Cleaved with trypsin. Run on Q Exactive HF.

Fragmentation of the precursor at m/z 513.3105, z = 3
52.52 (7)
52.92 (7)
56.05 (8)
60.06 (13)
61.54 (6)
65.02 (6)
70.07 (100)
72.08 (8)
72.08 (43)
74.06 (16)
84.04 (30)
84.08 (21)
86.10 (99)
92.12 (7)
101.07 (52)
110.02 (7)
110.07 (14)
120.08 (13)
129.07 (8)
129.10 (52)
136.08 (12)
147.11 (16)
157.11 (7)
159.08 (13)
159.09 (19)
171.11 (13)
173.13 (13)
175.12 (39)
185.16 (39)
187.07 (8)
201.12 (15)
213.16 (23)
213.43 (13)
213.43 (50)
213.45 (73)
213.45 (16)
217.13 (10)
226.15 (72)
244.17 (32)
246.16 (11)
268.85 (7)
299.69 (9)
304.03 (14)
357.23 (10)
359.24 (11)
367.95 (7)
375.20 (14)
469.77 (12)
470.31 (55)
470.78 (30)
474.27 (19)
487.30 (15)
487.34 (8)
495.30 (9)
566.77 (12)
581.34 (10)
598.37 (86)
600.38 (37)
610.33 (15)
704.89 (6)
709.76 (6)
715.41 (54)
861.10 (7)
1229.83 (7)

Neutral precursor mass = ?
The neutral mass is 1536.910 Da, from (m/z − 1.00728) × 3.

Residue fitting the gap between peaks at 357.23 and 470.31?
The gap comes to 113.08. The residue that fits is leucine or isoleucine (L/I), residue mass 113.08.

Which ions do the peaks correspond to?
ion	m/z
y_1	175.12
y_2	246.16
y_3	359.24
y_4	487.30
y_5	600.38
y_6	715.41
y_8++	470.78
b_3	357.23
b_4	470.31
b_5	598.37
b_5++	299.69
b_8++	469.77
y_1-H2O	157.11
b_2-NH3++	120.08
b_5-NH3	581.34
internal VT-CO	173.13
internal VT	201.12
internal PK	226.15
Imm-P	70.07
Imm-V	72.08
Imm-T	74.06
Imm-Q-NH3	84.04
Imm-K-NH3	84.08
Imm-L/I	86.10
Imm-Q	101.07

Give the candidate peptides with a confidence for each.
RVTIQPKDLQLAR
Posterior probability: 99%